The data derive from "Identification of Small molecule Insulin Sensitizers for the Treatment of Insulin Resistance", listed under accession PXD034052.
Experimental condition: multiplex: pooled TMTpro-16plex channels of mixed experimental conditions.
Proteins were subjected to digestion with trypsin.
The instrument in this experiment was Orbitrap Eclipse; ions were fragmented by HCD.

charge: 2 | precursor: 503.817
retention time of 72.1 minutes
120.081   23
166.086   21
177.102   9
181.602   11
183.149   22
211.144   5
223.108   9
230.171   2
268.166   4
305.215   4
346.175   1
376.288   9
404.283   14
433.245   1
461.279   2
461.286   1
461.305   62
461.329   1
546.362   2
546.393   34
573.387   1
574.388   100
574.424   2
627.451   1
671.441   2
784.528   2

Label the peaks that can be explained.
b_3 at 574.388, b_2 at 461.305, a_3 at 546.393, imm(F) at 120.081, int. LP-CO at 183.149, y_1 at 166.086, b_1 at 404.283, a_1 at 376.288, y_2 at 223.108, int. LP at 211.144, tag ion at 305.215, int. GLP at 268.166, b_5 at 784.528, b_4 at 671.441, y_4 at 433.245

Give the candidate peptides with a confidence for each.
[TMTpro]-VGLPIGF [very strong, 99%]

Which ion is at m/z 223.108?
The ion y_2 gives the peak at m/z 223.108; it corresponds to the last 2 residues (GF), charge 1+.